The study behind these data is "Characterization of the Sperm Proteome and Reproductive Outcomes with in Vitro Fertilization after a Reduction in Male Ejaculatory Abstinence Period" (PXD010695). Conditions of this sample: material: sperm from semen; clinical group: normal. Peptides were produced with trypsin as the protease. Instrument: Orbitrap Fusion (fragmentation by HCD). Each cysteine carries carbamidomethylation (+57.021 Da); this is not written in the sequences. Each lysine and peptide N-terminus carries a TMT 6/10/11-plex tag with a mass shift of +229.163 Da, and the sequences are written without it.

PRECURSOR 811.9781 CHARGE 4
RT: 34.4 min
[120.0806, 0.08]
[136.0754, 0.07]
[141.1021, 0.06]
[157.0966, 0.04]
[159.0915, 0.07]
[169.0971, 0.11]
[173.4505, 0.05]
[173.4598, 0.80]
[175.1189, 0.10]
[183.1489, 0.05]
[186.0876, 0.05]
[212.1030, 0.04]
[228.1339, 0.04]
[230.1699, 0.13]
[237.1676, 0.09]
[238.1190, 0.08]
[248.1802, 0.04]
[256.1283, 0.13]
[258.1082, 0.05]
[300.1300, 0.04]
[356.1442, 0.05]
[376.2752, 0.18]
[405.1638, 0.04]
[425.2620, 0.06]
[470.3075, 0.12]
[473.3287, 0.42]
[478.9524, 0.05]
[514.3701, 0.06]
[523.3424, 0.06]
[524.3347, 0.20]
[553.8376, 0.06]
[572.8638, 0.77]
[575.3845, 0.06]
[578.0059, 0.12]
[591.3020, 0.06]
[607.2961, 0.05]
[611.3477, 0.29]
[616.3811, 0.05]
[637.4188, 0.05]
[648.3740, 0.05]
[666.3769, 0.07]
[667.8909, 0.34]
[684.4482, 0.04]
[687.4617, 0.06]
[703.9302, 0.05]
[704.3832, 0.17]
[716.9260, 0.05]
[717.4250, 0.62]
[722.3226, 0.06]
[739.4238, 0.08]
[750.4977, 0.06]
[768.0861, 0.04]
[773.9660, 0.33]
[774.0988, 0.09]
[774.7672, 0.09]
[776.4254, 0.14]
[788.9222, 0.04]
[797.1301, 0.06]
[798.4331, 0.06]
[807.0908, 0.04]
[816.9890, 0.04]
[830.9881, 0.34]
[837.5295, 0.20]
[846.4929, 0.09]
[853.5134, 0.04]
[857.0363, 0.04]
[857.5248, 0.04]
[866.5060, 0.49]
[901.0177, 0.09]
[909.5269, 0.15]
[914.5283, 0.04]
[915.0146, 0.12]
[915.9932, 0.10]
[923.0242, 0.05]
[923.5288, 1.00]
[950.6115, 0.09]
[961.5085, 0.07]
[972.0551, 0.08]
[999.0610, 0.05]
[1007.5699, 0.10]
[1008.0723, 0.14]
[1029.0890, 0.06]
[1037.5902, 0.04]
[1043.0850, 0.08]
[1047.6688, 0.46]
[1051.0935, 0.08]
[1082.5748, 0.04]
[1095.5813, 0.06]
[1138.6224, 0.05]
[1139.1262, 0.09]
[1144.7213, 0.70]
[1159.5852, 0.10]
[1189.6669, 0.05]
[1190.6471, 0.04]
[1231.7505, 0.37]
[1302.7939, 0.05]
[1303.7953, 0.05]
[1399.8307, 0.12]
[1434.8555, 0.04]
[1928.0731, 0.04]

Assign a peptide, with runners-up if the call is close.
DYGALKDIVINANPASPPLSLLVLHR (confidence 99%)

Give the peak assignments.
immonium Y (136.0754), int PA-CO (141.1021), int PA (169.0971), y(1)+ (175.1189), int NA (186.0876), int NP (212.1030), int IN (228.1339), whole tag (230.1699), int PAS-H2O (238.1190), int PAS (256.1283), int NAN (300.1300), y(3)+ (425.2620), y(4)+ (524.3347), b(6)++ (553.8376), y(10)++ (572.8638), b(7)++ (611.3477), y(11)++ (616.3811), y(5)+ (637.4188), b(8)++ (667.8909), b(9)++ (717.4250), y(6)+ (750.4977), b(10)++ (773.9660), b(11)++ (830.9881), y(7)+ (837.5295), b(12)++ (866.5060), b(13)-H2O++ (914.5283), b(13)-NH3++ (915.0146), b(13)++ (923.5288), y(8)+ (950.6115), b(14)++ (972.0551), b(15)-NH3++ (999.0610), b(15)++ (1007.5699), b(15)++ isotope (1008.0723), y(9)+ (1047.6688), b(16)++ (1051.0935), b(18)-H2O++ (1139.1262), y(10)+ (1144.7213), y(11)+ (1231.7505), y(12)+ (1302.7939), y(12)+ isotope (1303.7953), y(13)+ (1399.8307)